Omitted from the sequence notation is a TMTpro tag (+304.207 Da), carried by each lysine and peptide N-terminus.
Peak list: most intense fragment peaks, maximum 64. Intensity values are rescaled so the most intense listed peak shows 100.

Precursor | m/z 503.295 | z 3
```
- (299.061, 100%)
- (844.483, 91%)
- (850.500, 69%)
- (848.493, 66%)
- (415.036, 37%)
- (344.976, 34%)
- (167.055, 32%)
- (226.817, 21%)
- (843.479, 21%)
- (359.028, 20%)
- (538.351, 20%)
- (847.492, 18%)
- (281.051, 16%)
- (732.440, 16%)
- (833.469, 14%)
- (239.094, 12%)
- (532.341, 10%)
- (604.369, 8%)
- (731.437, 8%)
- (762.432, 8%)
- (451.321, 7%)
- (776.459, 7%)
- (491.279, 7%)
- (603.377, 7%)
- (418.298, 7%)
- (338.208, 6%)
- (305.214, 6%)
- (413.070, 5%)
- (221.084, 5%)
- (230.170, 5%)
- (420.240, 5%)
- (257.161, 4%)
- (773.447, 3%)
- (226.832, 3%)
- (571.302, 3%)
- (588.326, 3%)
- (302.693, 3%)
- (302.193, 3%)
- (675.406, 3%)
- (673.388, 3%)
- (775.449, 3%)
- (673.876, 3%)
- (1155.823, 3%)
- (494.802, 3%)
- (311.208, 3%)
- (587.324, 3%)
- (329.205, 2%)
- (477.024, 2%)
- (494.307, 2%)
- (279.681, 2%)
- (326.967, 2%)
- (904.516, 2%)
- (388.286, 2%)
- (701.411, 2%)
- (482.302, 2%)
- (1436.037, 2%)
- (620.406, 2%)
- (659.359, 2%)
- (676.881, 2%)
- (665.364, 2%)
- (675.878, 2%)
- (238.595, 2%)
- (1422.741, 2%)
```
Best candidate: DALTGAHSK
Probability correct: 90%
Next best: none close
Mods: only the fixed ones | Elemental formula: C53[13C]14H112N14[15N]4O20 | Intensity explained: 11% | Bond coverage: 7 of 8 | From protein: diguanylate cyclase (Bd0742, Q6MPU8) | Protein positions: 160-168 | Taxon: Bdellovibrio bacteriovorus | Neutral mass: 1506.863 Da | Order taken from the database: T4-G5
Fragment assignments: 305.214 [whole tag], 329.205 [y3-H2O++], 338.208 [y3++], 420.240 [b1], 451.321 [y1], 491.279 [b2], 538.351 [y2], 604.369 [b3], 675.406 [y3], 762.432 [b5], 833.469 [b6], 904.516 [y6]

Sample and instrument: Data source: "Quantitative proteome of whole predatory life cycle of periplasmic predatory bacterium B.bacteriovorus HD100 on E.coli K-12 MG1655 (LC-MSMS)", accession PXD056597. Sampled organism(s): Bdellovibrio bacteriovorus HD100. Experimental condition: strain: HD100 and K-12 MG1655; material: cell pellet; genotype: wild type; medium: Ca/HEPES buffer. The peptides come from proteins digested with trypsin. The peptides were measured on Orbitrap Fusion Lumos.